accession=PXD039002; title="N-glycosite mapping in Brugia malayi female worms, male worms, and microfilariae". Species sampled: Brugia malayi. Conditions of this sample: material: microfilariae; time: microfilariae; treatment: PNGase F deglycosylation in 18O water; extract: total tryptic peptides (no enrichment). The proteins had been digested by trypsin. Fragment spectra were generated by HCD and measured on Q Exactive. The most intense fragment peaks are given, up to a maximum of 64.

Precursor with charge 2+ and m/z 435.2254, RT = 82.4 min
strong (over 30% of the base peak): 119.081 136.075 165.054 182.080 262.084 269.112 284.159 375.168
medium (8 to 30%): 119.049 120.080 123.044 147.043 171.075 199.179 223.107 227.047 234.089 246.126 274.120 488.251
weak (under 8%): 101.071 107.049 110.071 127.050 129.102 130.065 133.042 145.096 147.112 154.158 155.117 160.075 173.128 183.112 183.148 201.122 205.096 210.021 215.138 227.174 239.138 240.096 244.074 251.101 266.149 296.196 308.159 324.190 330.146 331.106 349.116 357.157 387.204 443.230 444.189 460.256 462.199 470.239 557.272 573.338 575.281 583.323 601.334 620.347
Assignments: y1 +Y at 182.080, y2 +S at 269.112, b2 +TC(+57.02) at 262.084, b3 +L at 375.168, b4 +L at 488.251, b5 +I at 601.334, y2-H2O at 251.101, b2-H2O at 244.074, b3-H2O at 357.157, b4-H2O at 470.239, b5-H2O at 583.323, a2 at 234.089, a4 at 460.256, a5 at 573.338, int(IS-CO) at 173.128, int(IS-H2O) at 183.112, int(LL-CO) at 199.179, int(IS) at 201.122, int(LL) at 227.174, int(C(+57.02)L-CO) at 246.126, int(C(+57.02)L) at 274.120, int(C(+57.02)LL) at 387.204, C(cam) immonium at 133.042, Y immonium at 136.075
Leading candidate: TC(+57.02)LLISY (prob. 0.95)
Mods: carbamidomethylation on C2
Calculated monoisotopic mass: 868.4364 Da
Bond coverage: 5 of 6
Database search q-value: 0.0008
Termini: one end was not made by the enzyme
Order not shown by the fragments: T1-C2